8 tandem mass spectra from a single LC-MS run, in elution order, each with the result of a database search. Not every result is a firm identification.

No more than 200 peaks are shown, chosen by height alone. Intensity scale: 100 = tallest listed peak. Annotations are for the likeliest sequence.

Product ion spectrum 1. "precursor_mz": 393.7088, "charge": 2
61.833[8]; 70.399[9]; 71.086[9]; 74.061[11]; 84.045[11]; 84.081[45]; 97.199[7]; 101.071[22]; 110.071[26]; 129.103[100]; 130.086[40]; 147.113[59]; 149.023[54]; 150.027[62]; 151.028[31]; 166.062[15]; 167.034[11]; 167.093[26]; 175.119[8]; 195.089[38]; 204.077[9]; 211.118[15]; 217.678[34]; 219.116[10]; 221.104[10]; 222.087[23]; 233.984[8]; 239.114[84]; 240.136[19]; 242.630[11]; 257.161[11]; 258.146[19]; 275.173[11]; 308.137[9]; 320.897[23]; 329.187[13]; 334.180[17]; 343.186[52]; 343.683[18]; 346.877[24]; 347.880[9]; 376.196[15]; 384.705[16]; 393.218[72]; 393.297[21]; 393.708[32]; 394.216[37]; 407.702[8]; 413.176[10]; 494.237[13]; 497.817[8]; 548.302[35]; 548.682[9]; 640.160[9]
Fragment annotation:
147.113: y1
275.173: y2
548.302: y5
343.186: y6(2+)
239.114: b2
413.176: b4
129.103: y1-18
130.086: y1-17
257.161: y2-18
258.146: y2-17
334.180: y6-18(2+)
221.104: b2-18
308.137: b3-18
494.237: b5-18
74.061: a1
211.118: a2
384.705: p-18(2+)
393.708: p(2+)
84.045: Imm-Q-17
84.081: Imm-K-17
101.071: Imm-Q
110.071: Imm-H
Top hit: THSSVQK
Probability: 85%
Alternatives: none close
Elemental formula: C32H55N11O12
Calculated mass: 785.4032 Da
Share of listed intensity explained: 50%
Measured neutral mass: 785.403 Da

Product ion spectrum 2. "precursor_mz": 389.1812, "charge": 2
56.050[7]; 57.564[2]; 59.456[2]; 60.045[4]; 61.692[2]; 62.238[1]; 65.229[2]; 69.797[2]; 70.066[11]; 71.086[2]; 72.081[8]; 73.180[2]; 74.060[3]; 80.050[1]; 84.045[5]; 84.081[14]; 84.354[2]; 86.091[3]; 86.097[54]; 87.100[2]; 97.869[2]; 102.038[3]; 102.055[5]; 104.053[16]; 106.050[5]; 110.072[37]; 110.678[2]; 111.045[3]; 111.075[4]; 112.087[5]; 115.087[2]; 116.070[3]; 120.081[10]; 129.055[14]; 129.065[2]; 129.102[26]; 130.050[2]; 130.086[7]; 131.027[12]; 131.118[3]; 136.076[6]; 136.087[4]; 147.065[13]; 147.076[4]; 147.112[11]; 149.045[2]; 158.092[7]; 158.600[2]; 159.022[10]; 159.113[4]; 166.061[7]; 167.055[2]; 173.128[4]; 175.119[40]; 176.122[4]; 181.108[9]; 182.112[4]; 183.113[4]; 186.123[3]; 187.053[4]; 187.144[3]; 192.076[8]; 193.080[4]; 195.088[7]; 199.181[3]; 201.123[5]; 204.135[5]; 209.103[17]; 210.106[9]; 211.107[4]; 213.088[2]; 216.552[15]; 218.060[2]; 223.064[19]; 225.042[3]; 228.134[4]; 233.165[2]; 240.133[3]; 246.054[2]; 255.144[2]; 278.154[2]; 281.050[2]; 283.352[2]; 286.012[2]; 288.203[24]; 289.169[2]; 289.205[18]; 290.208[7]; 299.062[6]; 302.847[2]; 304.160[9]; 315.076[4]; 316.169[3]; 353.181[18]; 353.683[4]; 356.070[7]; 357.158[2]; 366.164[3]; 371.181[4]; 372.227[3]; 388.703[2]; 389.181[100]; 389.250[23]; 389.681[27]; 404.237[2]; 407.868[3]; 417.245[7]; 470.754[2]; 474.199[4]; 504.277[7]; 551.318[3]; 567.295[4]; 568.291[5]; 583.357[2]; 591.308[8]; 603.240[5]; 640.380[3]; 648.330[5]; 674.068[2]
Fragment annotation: no assignments
Top hit: unassigned
Measured neutral mass: 776.348 Da

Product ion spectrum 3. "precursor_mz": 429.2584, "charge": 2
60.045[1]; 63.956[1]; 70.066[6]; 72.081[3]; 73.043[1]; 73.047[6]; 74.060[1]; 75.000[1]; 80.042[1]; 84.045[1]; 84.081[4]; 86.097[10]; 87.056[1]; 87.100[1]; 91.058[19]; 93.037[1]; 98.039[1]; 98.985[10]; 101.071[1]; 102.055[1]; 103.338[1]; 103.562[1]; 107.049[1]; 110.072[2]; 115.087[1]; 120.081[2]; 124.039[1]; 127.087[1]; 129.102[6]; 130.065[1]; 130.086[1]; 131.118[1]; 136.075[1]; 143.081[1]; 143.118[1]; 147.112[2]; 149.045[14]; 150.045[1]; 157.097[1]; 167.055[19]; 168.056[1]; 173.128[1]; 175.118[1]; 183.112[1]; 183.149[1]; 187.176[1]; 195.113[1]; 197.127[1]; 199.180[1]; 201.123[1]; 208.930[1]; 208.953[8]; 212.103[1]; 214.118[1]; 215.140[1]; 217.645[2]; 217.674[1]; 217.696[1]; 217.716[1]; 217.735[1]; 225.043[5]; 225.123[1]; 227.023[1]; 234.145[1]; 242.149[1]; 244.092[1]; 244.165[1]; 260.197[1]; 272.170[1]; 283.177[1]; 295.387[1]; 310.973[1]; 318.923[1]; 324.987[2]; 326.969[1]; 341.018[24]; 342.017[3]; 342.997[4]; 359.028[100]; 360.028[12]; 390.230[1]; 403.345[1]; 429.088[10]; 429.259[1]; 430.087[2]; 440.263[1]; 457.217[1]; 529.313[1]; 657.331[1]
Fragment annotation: no assignments
Top hit: unidentified
Measured neutral mass: 856.502 Da

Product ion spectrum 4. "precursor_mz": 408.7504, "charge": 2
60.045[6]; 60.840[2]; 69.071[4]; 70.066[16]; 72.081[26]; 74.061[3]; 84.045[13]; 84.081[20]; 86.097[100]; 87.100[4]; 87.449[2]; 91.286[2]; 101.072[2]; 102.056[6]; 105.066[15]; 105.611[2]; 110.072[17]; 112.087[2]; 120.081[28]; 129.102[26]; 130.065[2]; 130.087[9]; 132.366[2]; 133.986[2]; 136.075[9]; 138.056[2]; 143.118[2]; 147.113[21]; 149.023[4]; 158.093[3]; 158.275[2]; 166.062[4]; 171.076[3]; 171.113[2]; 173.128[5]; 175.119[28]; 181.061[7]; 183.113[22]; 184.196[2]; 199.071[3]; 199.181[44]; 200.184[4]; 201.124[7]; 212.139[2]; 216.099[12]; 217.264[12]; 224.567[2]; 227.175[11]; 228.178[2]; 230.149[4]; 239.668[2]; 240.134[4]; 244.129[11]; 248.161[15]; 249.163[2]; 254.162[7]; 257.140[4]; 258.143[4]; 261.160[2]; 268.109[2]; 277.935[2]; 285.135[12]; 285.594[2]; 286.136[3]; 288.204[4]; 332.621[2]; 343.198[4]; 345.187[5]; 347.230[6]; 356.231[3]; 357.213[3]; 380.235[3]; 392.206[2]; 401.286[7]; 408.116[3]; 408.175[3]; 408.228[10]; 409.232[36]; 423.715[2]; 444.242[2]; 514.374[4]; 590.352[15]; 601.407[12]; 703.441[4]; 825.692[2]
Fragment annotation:
175.119: y1
288.204: y2
401.286: y3
514.374: y4
601.407: y5
216.099: b2
158.093: y1-17
199.071: b2-17
74.061: a1
60.045: Imm-S
86.097: Imm-L/I
112.087: Imm-R-17
87.100: Imm-L/I isotope
Top hit: TNSLLLR
Probability: 70%
Alternatives: none close
Measured neutral mass: 815.486 Da

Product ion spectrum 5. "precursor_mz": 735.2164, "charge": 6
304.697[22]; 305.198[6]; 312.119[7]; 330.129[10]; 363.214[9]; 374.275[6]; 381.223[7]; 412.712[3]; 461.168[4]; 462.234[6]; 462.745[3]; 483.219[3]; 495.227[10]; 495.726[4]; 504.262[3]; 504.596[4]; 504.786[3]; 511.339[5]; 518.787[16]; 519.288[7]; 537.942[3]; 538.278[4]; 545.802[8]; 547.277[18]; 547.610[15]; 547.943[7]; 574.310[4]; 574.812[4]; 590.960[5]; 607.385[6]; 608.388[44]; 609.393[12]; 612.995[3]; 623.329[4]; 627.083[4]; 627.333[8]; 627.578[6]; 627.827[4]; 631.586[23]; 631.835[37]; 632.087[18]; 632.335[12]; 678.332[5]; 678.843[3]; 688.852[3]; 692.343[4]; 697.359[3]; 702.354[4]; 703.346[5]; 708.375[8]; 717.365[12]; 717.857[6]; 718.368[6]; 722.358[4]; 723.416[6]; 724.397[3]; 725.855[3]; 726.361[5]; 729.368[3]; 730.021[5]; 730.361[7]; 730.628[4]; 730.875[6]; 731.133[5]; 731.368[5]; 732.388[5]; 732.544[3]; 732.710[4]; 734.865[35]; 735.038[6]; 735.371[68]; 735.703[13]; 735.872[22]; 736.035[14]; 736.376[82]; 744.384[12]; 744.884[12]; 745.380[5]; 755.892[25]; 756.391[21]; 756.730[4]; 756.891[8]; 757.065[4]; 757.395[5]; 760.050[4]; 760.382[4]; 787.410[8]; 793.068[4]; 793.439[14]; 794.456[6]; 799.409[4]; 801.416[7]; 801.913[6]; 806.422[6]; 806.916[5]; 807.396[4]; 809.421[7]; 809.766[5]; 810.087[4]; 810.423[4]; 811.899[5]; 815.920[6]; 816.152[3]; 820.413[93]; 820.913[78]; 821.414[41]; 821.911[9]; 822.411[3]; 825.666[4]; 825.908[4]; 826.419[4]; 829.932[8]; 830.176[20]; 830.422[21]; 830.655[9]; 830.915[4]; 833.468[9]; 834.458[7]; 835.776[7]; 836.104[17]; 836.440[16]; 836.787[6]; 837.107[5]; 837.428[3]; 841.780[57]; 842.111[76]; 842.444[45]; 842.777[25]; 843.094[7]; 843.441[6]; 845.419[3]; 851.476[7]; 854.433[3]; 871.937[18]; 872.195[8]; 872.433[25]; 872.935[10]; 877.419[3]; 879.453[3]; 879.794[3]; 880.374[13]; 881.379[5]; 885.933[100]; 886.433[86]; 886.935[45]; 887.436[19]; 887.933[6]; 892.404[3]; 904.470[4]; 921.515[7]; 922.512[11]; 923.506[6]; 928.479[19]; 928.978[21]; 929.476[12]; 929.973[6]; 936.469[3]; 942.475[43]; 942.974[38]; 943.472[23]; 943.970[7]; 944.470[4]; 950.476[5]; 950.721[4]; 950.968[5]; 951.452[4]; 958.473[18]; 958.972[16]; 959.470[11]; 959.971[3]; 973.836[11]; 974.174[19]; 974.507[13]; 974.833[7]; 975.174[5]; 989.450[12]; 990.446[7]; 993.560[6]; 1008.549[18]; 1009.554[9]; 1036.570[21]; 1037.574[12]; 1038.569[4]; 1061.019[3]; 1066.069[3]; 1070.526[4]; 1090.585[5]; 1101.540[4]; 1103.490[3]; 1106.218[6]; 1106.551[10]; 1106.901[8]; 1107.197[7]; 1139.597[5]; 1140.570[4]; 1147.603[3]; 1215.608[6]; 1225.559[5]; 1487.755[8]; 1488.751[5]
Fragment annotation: no assignments
Top hit: not identified
Measured neutral mass: 4405.255 Da

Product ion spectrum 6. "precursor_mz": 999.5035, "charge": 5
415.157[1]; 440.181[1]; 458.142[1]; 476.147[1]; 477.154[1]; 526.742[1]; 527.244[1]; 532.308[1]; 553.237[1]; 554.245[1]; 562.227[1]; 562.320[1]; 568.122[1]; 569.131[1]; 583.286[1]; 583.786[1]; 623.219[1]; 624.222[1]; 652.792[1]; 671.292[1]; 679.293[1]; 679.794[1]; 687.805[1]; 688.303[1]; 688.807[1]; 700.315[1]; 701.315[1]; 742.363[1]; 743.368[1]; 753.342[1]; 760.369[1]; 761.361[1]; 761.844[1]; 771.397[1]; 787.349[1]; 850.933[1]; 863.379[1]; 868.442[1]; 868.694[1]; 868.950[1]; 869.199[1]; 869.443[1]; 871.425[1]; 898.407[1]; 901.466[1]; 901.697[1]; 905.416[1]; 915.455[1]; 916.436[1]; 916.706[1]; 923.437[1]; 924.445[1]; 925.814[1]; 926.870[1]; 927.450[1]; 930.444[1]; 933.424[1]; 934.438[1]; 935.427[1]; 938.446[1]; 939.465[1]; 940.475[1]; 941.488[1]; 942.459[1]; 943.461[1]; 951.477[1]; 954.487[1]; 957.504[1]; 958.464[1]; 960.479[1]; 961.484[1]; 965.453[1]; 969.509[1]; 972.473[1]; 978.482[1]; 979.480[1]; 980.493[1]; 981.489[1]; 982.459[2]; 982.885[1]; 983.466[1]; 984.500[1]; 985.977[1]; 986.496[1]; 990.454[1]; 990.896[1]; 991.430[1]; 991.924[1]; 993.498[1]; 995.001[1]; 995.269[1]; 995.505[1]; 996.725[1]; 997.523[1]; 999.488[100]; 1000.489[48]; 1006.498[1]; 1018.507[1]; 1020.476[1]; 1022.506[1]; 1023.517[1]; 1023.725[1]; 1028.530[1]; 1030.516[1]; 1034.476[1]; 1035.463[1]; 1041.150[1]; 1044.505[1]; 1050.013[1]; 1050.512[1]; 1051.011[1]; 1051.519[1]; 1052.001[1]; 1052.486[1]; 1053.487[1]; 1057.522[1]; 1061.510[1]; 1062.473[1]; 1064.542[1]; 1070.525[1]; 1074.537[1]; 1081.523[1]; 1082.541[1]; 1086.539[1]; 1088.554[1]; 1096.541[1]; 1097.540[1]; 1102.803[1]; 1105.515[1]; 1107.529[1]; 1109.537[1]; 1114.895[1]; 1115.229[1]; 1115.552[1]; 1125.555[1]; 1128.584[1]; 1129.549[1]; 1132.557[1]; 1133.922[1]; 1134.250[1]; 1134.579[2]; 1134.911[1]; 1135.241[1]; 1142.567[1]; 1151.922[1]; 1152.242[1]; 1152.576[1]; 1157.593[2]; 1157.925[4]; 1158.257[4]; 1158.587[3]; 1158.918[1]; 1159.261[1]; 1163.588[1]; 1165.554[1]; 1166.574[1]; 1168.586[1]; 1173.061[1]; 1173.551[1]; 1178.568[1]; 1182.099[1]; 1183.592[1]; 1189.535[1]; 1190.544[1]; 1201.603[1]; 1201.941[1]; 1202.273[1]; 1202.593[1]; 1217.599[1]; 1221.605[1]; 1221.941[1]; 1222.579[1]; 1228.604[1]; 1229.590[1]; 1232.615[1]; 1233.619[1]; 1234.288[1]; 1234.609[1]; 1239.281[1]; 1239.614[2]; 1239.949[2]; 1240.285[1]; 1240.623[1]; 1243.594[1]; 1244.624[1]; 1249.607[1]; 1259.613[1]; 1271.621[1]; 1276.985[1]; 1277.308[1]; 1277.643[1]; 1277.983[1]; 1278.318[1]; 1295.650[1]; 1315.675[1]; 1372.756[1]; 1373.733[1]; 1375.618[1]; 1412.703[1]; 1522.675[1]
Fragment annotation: no assignments
Top hit: unidentified
Measured neutral mass: 4992.481 Da

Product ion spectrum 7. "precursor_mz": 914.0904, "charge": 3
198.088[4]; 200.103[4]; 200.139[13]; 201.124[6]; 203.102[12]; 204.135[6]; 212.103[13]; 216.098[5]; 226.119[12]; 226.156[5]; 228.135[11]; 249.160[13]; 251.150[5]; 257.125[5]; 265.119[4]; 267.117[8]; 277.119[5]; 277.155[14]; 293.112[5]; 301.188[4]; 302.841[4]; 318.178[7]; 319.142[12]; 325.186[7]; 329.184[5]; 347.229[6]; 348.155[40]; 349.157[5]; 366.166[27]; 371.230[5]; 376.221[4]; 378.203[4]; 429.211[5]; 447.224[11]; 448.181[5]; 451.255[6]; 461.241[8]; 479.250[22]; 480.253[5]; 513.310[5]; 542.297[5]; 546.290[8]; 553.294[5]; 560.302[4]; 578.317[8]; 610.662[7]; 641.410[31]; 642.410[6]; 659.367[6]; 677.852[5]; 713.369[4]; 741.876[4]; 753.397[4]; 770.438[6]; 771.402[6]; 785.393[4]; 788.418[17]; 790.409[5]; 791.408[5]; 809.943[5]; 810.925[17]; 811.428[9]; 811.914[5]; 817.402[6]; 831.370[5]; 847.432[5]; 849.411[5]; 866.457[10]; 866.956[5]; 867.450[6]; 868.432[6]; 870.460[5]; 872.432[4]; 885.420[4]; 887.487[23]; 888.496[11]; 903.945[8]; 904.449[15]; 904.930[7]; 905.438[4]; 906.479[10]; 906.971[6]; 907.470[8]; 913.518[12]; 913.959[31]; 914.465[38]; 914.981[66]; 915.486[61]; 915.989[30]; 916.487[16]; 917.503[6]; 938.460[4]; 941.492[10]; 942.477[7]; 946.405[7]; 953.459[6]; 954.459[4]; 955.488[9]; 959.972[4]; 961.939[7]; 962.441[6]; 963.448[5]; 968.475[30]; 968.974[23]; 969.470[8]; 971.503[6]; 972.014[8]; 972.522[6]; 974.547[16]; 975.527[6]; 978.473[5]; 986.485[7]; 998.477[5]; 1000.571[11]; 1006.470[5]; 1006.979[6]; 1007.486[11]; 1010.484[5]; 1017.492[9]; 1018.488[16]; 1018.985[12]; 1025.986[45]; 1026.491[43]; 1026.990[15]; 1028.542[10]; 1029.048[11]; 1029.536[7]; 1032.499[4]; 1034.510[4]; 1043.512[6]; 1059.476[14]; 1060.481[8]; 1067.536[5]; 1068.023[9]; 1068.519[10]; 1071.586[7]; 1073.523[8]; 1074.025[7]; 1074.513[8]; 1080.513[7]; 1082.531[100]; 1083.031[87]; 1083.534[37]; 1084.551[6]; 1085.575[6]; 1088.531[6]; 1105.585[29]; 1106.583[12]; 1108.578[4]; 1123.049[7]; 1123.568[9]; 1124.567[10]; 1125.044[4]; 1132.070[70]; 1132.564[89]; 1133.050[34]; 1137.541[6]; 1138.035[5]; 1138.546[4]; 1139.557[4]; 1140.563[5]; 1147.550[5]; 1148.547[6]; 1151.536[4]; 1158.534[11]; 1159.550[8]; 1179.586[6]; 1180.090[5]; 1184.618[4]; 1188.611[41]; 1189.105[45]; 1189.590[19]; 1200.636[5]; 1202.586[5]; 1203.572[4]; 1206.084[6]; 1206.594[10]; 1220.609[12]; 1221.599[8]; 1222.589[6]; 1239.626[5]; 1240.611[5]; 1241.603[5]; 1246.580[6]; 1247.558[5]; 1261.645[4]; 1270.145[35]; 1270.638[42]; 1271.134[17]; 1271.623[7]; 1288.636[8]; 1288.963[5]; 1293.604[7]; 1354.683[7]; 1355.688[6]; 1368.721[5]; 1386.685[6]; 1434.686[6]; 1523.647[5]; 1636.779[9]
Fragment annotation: no assignments
Top hit: none found
Measured neutral mass: 2739.249 Da
Several fragments fit a peptide of similar m/z: TTYLVLDEADRMLDMGFEPQIRK, 3+, precursor 914.47. Ions: b2 203.102, b3 366.166, b4 479.250, b5 578.317, y5 641.410, y8 974.547, y9 1105.585, y10 1220.609, b14 1636.779

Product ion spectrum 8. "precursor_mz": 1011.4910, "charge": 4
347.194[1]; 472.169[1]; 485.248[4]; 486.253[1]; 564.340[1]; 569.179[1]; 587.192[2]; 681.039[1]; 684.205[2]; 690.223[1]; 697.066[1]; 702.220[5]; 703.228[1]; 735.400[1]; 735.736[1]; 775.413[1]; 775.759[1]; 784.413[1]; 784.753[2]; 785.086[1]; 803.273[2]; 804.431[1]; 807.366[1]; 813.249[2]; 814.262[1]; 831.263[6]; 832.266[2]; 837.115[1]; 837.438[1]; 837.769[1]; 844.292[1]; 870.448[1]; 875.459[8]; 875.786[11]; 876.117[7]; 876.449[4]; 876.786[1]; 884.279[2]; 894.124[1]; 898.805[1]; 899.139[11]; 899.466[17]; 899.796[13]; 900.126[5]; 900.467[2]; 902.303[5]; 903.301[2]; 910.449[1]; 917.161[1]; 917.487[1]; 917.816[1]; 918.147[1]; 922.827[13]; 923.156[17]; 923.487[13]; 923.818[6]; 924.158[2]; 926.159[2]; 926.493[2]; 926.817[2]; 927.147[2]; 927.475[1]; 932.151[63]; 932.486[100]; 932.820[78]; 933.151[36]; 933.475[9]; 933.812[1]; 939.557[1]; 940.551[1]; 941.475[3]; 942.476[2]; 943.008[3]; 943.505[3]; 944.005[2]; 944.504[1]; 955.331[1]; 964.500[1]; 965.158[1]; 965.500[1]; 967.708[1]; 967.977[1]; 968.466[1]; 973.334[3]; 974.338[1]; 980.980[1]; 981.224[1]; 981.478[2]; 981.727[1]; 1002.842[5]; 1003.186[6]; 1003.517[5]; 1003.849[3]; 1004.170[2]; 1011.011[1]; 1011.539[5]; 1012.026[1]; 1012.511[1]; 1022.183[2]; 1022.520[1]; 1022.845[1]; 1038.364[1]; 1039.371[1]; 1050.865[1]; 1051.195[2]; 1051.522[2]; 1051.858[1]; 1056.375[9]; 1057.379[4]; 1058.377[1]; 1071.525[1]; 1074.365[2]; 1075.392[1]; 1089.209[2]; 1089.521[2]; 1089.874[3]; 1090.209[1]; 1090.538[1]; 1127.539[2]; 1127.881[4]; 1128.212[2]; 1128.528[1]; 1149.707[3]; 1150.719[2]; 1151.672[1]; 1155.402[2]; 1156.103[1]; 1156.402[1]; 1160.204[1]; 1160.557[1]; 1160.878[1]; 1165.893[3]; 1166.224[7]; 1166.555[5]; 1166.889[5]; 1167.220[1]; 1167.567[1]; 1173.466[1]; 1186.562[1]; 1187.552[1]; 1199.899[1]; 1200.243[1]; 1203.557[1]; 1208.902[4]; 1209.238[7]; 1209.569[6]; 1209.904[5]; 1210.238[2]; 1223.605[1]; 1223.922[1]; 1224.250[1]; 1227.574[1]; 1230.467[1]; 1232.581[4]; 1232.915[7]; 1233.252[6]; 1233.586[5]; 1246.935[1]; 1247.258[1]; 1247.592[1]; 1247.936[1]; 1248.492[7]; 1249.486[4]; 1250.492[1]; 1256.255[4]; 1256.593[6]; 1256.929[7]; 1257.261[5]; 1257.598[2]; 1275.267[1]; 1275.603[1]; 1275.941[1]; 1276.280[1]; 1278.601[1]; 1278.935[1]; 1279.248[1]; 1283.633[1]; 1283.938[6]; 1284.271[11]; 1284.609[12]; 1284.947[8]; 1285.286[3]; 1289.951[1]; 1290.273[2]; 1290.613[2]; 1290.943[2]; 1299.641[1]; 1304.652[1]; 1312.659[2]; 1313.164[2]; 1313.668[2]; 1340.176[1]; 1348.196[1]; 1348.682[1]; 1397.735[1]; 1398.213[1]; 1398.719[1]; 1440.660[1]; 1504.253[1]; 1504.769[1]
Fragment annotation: no assignments
Top hit: unknown
Measured neutral mass: 4041.935 Da

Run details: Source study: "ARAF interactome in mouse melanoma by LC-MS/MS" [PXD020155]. This sample is of Mus musculus origin. The sample: strain: NRAS-mutated mouse melanoma cells; material: cultured melanoma cells; medium: HAM F-12 with 10% fetal bovine serum; extract: anti-ARAF immunoprecipitation, on-bead tryptic digest. Peptides were produced with trypsin as the protease. Fragmentation: HCD; instrument: Q Exactive HF-X.